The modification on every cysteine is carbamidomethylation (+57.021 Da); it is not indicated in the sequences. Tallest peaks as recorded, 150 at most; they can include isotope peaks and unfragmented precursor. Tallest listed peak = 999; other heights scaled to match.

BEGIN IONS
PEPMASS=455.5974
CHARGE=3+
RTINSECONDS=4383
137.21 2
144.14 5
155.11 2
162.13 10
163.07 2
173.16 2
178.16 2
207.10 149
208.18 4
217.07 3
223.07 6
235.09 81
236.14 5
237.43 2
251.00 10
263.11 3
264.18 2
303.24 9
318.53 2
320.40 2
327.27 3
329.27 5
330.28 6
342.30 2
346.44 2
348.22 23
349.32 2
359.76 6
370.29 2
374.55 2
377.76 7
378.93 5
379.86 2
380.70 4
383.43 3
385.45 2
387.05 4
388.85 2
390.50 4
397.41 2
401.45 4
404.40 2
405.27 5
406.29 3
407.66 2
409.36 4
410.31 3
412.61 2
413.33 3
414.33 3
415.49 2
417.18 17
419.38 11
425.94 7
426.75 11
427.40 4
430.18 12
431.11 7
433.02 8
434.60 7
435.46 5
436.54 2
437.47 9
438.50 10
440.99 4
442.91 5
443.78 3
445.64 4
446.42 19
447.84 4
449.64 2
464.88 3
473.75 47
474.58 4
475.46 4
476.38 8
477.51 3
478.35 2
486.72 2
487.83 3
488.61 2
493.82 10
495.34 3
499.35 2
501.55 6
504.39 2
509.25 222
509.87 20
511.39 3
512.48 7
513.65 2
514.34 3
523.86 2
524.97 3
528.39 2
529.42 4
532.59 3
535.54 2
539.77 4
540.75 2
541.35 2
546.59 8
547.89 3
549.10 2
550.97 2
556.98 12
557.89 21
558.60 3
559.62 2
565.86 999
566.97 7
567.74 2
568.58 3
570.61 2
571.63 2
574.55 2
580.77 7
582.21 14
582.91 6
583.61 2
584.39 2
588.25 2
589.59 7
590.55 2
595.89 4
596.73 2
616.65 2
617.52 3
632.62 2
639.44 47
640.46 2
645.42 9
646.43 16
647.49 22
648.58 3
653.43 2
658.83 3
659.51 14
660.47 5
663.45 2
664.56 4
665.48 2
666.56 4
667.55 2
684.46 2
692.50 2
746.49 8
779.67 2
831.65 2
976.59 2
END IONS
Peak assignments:
m/z 473.75: y8++
m/z 509.25: y9++
m/z 565.86: y10++
m/z 639.44: y11++
m/z 235.09: b2+
m/z 348.22: b3+
m/z 647.49: b6+
m/z 207.10: a2+
m/z 648.58: b6+ M+1
Putative IDs: {"SFLALDK(+8.01)ENAIK(+8.01)": "99%"}
PTMs: a heavy SILAC label on K7 and a heavy SILAC label on K12 | Precursor mass error: +1.6 ppm | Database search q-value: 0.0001 | Protein match: Glutamyl-tRNA(Gln) amidotransferase subunit A (gatA, A6QIC8) | Species: Staphylococcus aureus | Precursor neutral mass: 1363.770 Da | Residues whose order the peaks leave open: L5-D6, K7-K12

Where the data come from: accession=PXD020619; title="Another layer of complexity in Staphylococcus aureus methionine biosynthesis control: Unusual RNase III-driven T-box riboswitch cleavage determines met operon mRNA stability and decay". Species sampled: Staphylococcus aureus subsp. aureus str. Newman. Enzymatic digestion was performed using trypsin. Fragmented using CID. Fragments were measured at unit resolution, so match them within 0.5 m/z.